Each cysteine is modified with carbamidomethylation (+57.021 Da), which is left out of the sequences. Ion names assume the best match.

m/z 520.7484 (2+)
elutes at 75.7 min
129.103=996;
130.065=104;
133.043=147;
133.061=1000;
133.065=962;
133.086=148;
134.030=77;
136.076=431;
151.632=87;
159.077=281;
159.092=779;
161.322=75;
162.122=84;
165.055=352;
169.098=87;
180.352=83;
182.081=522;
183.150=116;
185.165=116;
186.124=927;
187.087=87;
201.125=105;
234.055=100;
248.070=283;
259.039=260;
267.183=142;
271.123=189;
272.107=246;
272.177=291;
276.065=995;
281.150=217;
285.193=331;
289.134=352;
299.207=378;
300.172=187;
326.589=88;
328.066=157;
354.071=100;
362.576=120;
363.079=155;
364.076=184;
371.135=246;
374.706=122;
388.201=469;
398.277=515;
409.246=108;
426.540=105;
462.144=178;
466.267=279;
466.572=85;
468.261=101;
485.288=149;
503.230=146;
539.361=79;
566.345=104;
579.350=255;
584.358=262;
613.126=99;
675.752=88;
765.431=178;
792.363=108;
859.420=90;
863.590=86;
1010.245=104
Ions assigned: 133.043 [C(cam) immonium], 136.076 [Y immonium], 159.092 [W immonium], 182.081 [y1], 248.070 [a2], 276.065 [b2], 281.150 [y2], 285.193 [internal GKV], 299.207 [internal LGK], 374.706 [y6-NH3++], 398.277 [internal LGKV], 409.246 [y3], 462.144 [b3], 466.267 [y4], 485.288 [internal WLGK], 579.350 [y5], 765.431 [y6], 859.420 [b7]
Ranking:
1) DCWLGKVY | 99%
Elemental formula: C48H69N11O13S; Calculated mass: 1039.4797 Da; Cleavages seen: 6 of 7; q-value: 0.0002

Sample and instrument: The peptides result from digestion with Asp-N. How were the spectra acquired? On Orbitrap Exploris 480, using HCD.